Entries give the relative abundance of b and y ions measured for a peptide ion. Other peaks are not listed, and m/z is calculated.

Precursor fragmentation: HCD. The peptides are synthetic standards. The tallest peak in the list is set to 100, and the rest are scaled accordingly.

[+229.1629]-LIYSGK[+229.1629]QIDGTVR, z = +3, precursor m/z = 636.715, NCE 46
175.119 60 y1
274.187 5 y2
343.254 51 b1
375.235 3 y3
432.257 100 y4
456.338 32 b2
547.283 6 y5
560.860 11 b6^2
619.402 12 b3
624.889 9 b7^2
645.372 2 y10^2
660.367 5 y6
726.904 3 y11^2
738.945 6 b9^2
763.455 4 b5
767.456 2 b10^2
783.446 3 y12^2
788.426 4 y7
867.514 2 b12^2
1289.737 3 y10
1452.801 1 y11

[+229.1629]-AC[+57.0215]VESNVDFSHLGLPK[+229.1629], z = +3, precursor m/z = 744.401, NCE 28
376.276 6 y1
447.292 20 y6^2
473.328 100 y2
490.808 6 y7^2
560.306 2 b3
564.342 12 y8^2
586.413 10 y3
621.856 3 y9^2
643.434 95 y4
689.349 8 b4
738.343 61 b11^2
756.518 34 y5
771.927 3 y12^2
794.885 64 b12^2
823.396 44 b13^2
879.938 49 b14^2
890.424 5 b6
893.577 7 y6
980.609 3 y7
989.492 5 b7
1104.519 18 b8
1251.588 5 b9
1338.620 18 b10

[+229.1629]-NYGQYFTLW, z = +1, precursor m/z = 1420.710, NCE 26
344.213 25 b1
507.276 44 b2
564.298 30 b3
692.357 91 b4
855.420 100 b5
1002.488 86 b6
1103.536 92 b7
1216.620 73 b8

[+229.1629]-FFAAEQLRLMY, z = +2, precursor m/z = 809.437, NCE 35
182.081 7 y1
313.122 12 y2
377.239 100 b1
524.307 54 b2
582.307 12 y4
595.344 55 b3
596.837 77 b8^2
653.379 23 b9^2
666.381 70 b4
695.391 10 y5
718.900 35 b10^2
795.424 67 b5
823.449 40 y6
923.482 55 b6
952.492 11 y7
1023.529 25 y8
1036.567 15 b7
1094.566 39 y9
1241.635 57 y10

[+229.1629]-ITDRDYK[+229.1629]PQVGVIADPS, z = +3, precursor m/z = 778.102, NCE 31
203.103 100 y2
318.130 17 y3
415.732 9 b5^2
559.329 9 b3
675.893 9 b7^2
788.448 4 b9^2
837.983 9 b10^2
866.493 13 b11^2
916.028 22 b12^2
972.570 17 b13^2
1008.088 13 b14^2
1065.602 57 b15^2

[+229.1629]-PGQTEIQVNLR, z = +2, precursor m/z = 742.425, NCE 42
175.119 91 y1
288.203 13 y2
384.244 16 b2
402.246 15 y3
501.314 10 y4
512.303 38 b3
613.351 23 b4
629.373 11 y5
742.393 100 b5
855.477 27 b6
972.547 6 y8
983.536 21 b7
1157.627 5 y10
1309.731 8 b10

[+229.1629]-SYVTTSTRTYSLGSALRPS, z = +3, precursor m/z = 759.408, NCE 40
203.103 100 y2
317.202 38 b1
359.204 12 y3
472.288 5 y4
480.266 46 b2
543.325 12 y5
563.309 16 b8^2
579.334 52 b3
630.357 16 y6
680.382 41 b4
687.378 47 y7
695.364 10 b10^2
738.880 20 b11^2
748.397 5 y14^2
781.429 24 b5
795.422 10 b12^2
800.462 26 y8
823.933 20 b13^2
849.444 8 y16^2
867.449 31 b14^2
868.461 18 b6
887.495 35 y9
902.968 20 b15^2
959.510 11 b16^2
969.509 6 b7
980.510 6 y18^2
1050.558 19 y10
1151.605 20 y11